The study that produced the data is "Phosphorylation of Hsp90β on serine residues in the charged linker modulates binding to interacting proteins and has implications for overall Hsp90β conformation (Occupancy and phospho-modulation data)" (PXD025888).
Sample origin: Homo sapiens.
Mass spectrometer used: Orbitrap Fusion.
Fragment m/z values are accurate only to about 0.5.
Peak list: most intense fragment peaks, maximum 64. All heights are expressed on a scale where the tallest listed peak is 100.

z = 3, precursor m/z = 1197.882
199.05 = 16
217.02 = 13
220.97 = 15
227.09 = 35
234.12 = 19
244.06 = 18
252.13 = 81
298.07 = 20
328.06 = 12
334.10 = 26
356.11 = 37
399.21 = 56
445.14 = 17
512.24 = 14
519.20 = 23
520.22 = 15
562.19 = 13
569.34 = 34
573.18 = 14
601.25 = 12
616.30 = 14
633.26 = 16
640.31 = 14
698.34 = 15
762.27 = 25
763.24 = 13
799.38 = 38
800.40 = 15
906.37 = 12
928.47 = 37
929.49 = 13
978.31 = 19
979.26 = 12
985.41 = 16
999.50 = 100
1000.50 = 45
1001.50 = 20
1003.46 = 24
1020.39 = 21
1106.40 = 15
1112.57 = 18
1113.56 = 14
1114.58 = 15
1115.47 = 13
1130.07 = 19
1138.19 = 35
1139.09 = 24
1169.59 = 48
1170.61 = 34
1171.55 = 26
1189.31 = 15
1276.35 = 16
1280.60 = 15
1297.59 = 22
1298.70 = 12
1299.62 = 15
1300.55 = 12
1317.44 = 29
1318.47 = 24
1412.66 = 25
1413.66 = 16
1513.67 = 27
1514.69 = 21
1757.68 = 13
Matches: {"GYILDTDQNPAEPEEYNETDQGIAETEGLFPK(+8)": "99%"}
Modifications: a heavy SILAC label on K32 | Bonds covered: 19 of 31 | From protein: Hemogen (HEMGN, Q9BXL5) | Organism: Homo sapiens | Observed mass: 3590.624 Da | Residues whose order the peaks leave open: G1-Y2, L4-D5, T6-Q8, P10-E12, P13-E18, P31-K32
What each peak is: 999.50 y_9 | 252.13 y_2 | 399.21 y_3 | 1169.59 y_11 | 1000.50 y_9 M+1 | 799.38 y_7 | 928.47 y_8 | 1138.19 y_20(2+) | 1170.61 y_11 M+1 | 569.34 y_5 | 1317.44 b_12 | 1513.67 y_14 | 334.10 b_3 | 1412.66 y_13 | 1318.47 b_12 M+1 | 1003.46 b_9-NH3 | 1297.59 y_12 | 1514.69 y_14 M+1 | 1020.39 b_9 | 234.12 y_2-H2O | 1112.57 y_10 | 1413.66 y_13 M+1 | 698.34 y_6 | 1280.60 y_12-NH3 | 800.40 y_7 M+1 | 220.97 b_2 | 1299.62 b_12-H2O | 512.24 y_4 | 1113.56 y_10 M+1 | 562.19 b_5 | 929.49 y_8 M+1 | 1298.70 y_12 M+1 | 906.37 b_8